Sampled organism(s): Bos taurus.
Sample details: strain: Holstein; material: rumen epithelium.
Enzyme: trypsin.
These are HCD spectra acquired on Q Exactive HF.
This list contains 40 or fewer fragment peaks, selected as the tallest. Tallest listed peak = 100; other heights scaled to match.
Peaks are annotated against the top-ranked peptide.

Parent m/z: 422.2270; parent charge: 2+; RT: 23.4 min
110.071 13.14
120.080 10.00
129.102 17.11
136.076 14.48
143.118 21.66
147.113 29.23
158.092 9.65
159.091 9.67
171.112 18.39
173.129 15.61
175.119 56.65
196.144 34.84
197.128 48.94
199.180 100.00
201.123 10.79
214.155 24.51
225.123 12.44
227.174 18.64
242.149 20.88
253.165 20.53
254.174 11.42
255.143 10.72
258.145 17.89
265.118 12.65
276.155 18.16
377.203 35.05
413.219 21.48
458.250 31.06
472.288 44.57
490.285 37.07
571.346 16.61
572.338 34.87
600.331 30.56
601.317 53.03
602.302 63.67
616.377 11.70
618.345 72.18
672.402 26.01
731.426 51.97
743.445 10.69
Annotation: 158.092: y1-NH3, 159.091: imm(W), 175.119: y1, 214.155: a2, 225.123: b2-NH3, 242.149: b2, 258.145: int IGS, 413.219: parent-H2O^2, 458.250: y3, 602.302: y5
Putative peptide: QIGSPWR [0.50] / QLGSPWR [0.20]
Mass alone cannot separate the I and L versions.